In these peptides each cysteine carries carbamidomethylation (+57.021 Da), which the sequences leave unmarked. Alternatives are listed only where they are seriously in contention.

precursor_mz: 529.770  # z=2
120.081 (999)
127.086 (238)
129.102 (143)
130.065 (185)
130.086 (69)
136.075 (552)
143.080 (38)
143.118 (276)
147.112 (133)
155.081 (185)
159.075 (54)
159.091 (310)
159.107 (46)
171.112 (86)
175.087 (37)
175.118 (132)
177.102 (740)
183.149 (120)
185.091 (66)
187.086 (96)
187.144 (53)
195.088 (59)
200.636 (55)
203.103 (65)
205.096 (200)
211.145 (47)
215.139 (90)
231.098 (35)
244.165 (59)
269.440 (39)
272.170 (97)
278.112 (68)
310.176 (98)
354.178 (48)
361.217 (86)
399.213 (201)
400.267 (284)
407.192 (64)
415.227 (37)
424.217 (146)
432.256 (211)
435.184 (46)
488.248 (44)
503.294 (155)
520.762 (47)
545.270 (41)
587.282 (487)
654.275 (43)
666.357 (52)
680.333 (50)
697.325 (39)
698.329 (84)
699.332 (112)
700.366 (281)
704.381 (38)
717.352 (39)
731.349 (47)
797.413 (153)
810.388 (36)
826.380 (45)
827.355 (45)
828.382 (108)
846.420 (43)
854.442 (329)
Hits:
#1 GFGPIYNYK [almost certain, 99%]
Share of listed intensity explained: 62%
Cleavages seen: 7 of 8
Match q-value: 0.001
From protein: C4b-binding protein alpha chain (C4BPA, P04003)
Residues: 252-260
Organism: Homo sapiens
Observed mass: 1057.525 Da
Peptide ends: one end was not made by the enzyme
Order not shown by the fragments: G1-F2
Explained peaks: immonium F 120.081, int GP-CO 127.086, y1-H2O+ 129.102, y1-NH3+ 130.086, immonium Y 136.075, y1+ 147.112, int GP 155.081, a2+ 177.102, int PI-CO 183.149, b2-H2O+ 187.086, b2+ 205.096, int PI 211.145, int YN 278.112, y2+ 310.176, y6++ 399.213, y3-NH3+ 407.192, y3+ 424.217, int PIYN 488.248, parent-H2O++ 520.762, y4+ 587.282, y5+ 700.366, b7-H2O+ 731.349, y6+ 797.413, y7+ 854.442

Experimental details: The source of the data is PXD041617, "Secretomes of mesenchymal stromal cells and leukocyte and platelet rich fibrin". The sample was sourced from Homo sapiens. Recorded for this sample: material: L-PRF conditioned medium; extract: conditioned medium, 3 kDa ultrafiltration. Proteolysis: trypsin. Spectra were recorded on LTQ Orbitrap Elite using HCD fragmentation.